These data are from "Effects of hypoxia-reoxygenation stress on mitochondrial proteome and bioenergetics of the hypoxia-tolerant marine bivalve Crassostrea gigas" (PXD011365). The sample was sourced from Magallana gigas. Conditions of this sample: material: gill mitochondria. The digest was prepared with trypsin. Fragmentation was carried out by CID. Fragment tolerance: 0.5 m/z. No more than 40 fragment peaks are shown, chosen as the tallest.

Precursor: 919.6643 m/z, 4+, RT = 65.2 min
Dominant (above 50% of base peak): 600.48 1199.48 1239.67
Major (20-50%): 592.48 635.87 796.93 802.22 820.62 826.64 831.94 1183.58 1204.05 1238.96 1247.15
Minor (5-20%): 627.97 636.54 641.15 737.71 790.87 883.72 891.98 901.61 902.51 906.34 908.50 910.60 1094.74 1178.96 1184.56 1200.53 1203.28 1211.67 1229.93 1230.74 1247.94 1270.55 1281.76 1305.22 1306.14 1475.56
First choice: QSEYTGAPVMMDKQSLYNQSFAPGPYDNFSM[Oxidation]R
Match probability: 55%
Could also be: something unlisted [45%]
Ions assigned: y10++ = 600.48; y11++ = 635.87; b16++ = 883.72; y20++ = 1183.58; y10+ = 1199.48; y10+ isotope = 1200.53; b22++ = 1238.96; y11+ = 1270.55